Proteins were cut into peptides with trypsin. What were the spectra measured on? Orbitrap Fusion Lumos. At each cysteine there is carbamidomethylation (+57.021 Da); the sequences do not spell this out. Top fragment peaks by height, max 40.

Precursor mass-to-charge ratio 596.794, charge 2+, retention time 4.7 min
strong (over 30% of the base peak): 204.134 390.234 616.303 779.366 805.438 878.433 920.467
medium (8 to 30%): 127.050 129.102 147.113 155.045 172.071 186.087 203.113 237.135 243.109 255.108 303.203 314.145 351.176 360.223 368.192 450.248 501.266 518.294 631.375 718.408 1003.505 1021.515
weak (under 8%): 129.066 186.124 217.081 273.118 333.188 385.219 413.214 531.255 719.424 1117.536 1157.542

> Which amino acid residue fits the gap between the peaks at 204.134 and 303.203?
Gap of 99.069 observed, consistent with residue mass 99.068 for valine (V).

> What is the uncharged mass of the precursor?
The calculation (m/z − 1.00728) × 2 returns 1191.573 Da.

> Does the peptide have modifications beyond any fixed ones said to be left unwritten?
The answer is no.

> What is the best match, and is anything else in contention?
GNTDSSLQSVGK
Est. probability: 0.99

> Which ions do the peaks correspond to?
805.438 = y8, 204.134 = y2, 390.234 = y4, 920.467 = y9, 172.071 = b2, 718.408 = y7, 631.375 = y6, 155.045 = b2-NH3, 1021.515 = y10, 518.294 = y5, 1003.505 = y10-H2O, 303.203 = y3, 129.102 = y1-H2O, 501.266 = y5-NH3, 255.108 = b3-H2O, 147.113 = y1, 273.118 = b3, 186.124 = y2-H2O, 217.081 = int(TD)

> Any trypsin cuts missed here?
None were missed.

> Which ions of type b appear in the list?
b2 and b3.

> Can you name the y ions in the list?
y1, y2, y3, y4, y5, y6, y7, y8, y9 and y10.

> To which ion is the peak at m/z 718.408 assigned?
m/z 718.408 is y7: the last 7 residues (SLQSVGK), charge 1+.